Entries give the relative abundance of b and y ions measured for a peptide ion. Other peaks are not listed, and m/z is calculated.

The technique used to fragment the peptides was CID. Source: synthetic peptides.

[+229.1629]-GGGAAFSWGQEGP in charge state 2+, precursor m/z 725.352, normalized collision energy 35
pk 302.135 7 (y3); pk 344.213 2 (b2); pk 401.235 2 (b3); pk 430.193 3 (y4); pk 472.272 12 (b4)
pk 487.215 22 (y5); pk 543.309 23 (b5); pk 673.294 28 (y6); pk 690.377 100 (b6); pk 760.326 45 (y7)
pk 777.409 38 (b7); pk 907.394 13 (y8); pk 963.489 63 (b8); pk 978.432 6 (y9); pk 1020.510 12 (b9)
pk 1049.469 1 (y10); pk 1106.490 1 (y11); pk 1148.569 25 (b10); pk 1277.611 34 (b11); pk 1334.633 14 (b12)

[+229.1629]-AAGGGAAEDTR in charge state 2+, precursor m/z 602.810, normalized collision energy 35
pk 175.119 2 (y1); pk 276.167 62 (y2); pk 301.207 5 (b1); pk 360.170 1 (y7 2+); pk 372.244 4 (b2)
pk 391.194 4 (y3); pk 417.191 1 (y9 2+); pk 429.266 4 (b3); pk 452.710 1 (y10 2+); pk 486.287 2 (b4)
pk 520.236 2 (y4); pk 543.309 5 (b5); pk 591.273 5 (y5); pk 614.346 7 (b6); pk 662.310 1 (y6)
pk 685.383 7 (b7); pk 719.332 2 (y7); pk 776.353 2 (y8); pk 814.426 12 (b8); pk 833.375 6 (y9)
pk 904.412 7 (y10); pk 929.453 100 (b9); pk 1030.500 5 (b10)

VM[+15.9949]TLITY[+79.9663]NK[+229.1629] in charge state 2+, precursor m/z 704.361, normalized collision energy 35
pk 247.111 6 (b2); pk 348.159 13 (b3); pk 376.276 25 (y1); pk 417.702 4 (y4 2+); pk 461.243 25 (b4)
pk 474.244 4 (y5 2+); pk 490.319 24 (y2); pk 530.786 3 (y6 2+); pk 574.327 21 (b5); pk 581.310 8 (y7 2+)
pk 654.827 74 (y8 2+); pk 675.375 9 (b6); pk 733.348 23 (y3); pk 834.396 100 (y4); pk 918.404 16 (b7)
pk 947.480 99 (y5); pk 1032.447 7 (b8); pk 1060.564 10 (y6); pk 1161.612 16 (y7)

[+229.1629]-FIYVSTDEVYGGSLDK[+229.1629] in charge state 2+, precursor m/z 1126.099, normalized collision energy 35
pk 376.276 82 (y1); pk 377.239 48 (b1); pk 490.323 56 (b2); pk 491.303 34 (y2); pk 604.387 10 (y3)
pk 653.386 100 (b3); pk 691.419 12 (y4); pk 706.859 2 (y11 2+); pk 748.440 23 (y5); pk 750.375 3 (y12 2+)
pk 752.454 89 (b4); pk 799.909 2 (y13 2+); pk 805.462 60 (y6); pk 839.486 27 (b5); pk 940.534 13 (b6)
pk 968.525 79 (y7); pk 1055.561 86 (b7); pk 1067.593 38 (y8); pk 1184.604 42 (b8); pk 1196.636 71 (y9)
pk 1283.672 60 (b9); pk 1311.663 29 (y10); pk 1412.711 26 (y11); pk 1446.735 33 (b10); pk 1499.743 93 (y12)
pk 1503.757 12 (b11); pk 1560.778 9 (b12); pk 1598.811 28 (y13); pk 1647.810 4 (b13); pk 1760.894 5 (b14)
pk 1761.874 40 (y14); pk 1874.958 12 (y15); pk 1875.921 42 (b15)

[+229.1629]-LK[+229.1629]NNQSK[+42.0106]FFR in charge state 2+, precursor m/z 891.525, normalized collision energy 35
pk 322.187 3 (y2); pk 343.254 7 (b1); pk 427.730 1 (y6 2+); pk 469.256 10 (y3); pk 484.751 1 (y7 2+)
pk 528.832 9 (b5 2+); pk 572.348 10 (b6 2+); pk 639.361 16 (y4); pk 657.401 80 (b7 2+); pk 700.512 29 (b2)
pk 720.401 42 (y9 2+); pk 726.393 21 (y5); pk 730.935 100 (b8 2+); pk 804.469 66 (b9 2+); pk 814.555 59 (b3)
pk 854.452 18 (y6); pk 928.598 21 (b4); pk 968.495 22 (y7); pk 1056.657 28 (b5); pk 1082.538 47 (y8)
pk 1143.689 17 (b6); pk 1313.794 20 (b7); pk 1439.796 22 (y9); pk 1460.863 16 (b8); pk 1607.931 42 (b9)

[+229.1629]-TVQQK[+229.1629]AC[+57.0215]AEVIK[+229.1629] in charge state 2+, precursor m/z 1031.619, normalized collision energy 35
pk 331.218 14 (b1); pk 376.276 72 (y1); pk 430.286 14 (b2); pk 474.773 4 (y6 2+); pk 489.360 37 (y2)
pk 558.345 18 (b3); pk 588.428 40 (y3); pk 637.868 11 (b7 2+); pk 673.387 10 (b8 2+); pk 686.403 19 (b4)
pk 688.920 8 (y8 2+); pk 717.471 21 (y4); pk 737.908 88 (b9 2+); pk 752.950 33 (y9 2+); pk 787.442 100 (b10 2+)
pk 788.508 31 (y5); pk 816.979 36 (y10 2+); pk 843.984 49 (b11 2+); pk 866.513 47 (y11 2+); pk 948.539 47 (y6)
pk 1019.576 34 (y7); pk 1043.661 24 (b5); pk 1114.698 38 (b6); pk 1274.729 22 (b7); pk 1345.766 32 (b8)
pk 1376.834 40 (y8); pk 1474.809 64 (b9); pk 1504.892 19 (y9); pk 1573.877 86 (b10); pk 1632.951 25 (y10)
pk 1686.961 85 (b11); pk 1732.019 13 (y11)

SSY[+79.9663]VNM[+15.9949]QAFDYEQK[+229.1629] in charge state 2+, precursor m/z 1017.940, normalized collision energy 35
pk 376.276 16 (y1); pk 418.101 5 (b3); pk 504.334 8 (y2); pk 517.169 6 (b4); pk 629.319 5 (y8 2+)
pk 631.212 2 (b5); pk 633.377 6 (y3); pk 702.837 5 (y9 2+); pk 759.858 6 (y10 2+); pk 778.248 6 (b6)
pk 796.440 13 (y4); pk 809.393 4 (y11 2+); pk 906.306 8 (b7); pk 911.467 52 (y5); pk 930.907 10 (y12 2+)
pk 974.424 30 (y13 2+); pk 977.343 100 (b8); pk 1058.536 16 (y6); pk 1124.412 3 (b9); pk 1129.573 13 (y7)
pk 1239.439 4 (b10); pk 1257.631 10 (y8); pk 1402.502 4 (b11); pk 1404.667 5 (y9); pk 1518.710 10 (y10)
pk 1531.545 1 (b12); pk 1617.778 1 (y11); pk 1659.603 4 (b13); pk 1860.808 2 (y12)

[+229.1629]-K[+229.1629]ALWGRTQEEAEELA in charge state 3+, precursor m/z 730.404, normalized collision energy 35
pk 386.278 3 (b3 2+); pk 479.318 1 (b4 2+); pk 585.879 3 (b6 2+); pk 636.403 1 (b7 2+); pk 700.432 100 (b8 2+)
pk 764.954 3 (b9 2+); pk 829.475 9 (b10 2+); pk 864.994 9 (b11 2+); pk 929.515 21 (b12 2+); pk 994.036 85 (b13 2+)

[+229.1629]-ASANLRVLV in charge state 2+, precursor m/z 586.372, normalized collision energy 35
pk 231.170 6 (y2); pk 301.207 9 (b1); pk 388.239 9 (b2); pk 421.756 81 (b6 2+); pk 459.276 9 (b3)
pk 471.290 28 (b7 2+); pk 486.340 2 (y4); pk 527.832 100 (b8 2+); pk 573.319 31 (b4); pk 599.424 6 (y5)
pk 686.403 14 (b5); pk 713.467 6 (y6); pk 784.504 7 (y7); pk 871.536 34 (y8); pk 941.573 1 (b7)

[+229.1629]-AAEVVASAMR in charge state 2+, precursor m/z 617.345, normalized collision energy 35
pk 175.119 8 (y1); pk 268.136 1 (y5 2+); pk 301.207 54 (b1); pk 306.159 4 (y2); pk 317.671 3 (y6 2+)
pk 372.244 24 (b2); pk 377.197 16 (y3); pk 431.726 3 (y8 2+); pk 464.229 13 (y4); pk 467.245 4 (y9 2+)
pk 501.287 78 (b3); pk 535.266 26 (y5); pk 600.355 100 (b4); pk 634.334 30 (y6); pk 699.424 74 (b5)
pk 733.403 72 (y7); pk 770.461 50 (b6); pk 857.493 34 (b7); pk 862.445 45 (y8); pk 928.530 18 (b8)
pk 933.482 74 (y9); pk 1059.571 38 (b9)

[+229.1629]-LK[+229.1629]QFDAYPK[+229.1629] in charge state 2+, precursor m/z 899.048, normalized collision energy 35
pk 343.254 1 (b1); pk 376.276 9 (y1); pk 473.328 79 (y2); pk 545.837 2 (b5 2+); pk 581.355 2 (b6 2+)
pk 636.392 8 (y3); pk 662.887 8 (b7 2+); pk 700.512 11 (b2); pk 707.429 78 (y4); pk 711.413 5 (b8 2+)
pk 727.924 8 (y8 2+); pk 822.456 10 (y5); pk 828.571 3 (b3); pk 969.524 2 (y6); pk 975.639 2 (b4)
pk 1090.666 100 (b5); pk 1097.583 5 (y7); pk 1161.703 15 (b6); pk 1324.767 52 (b7); pk 1454.841 4 (y8)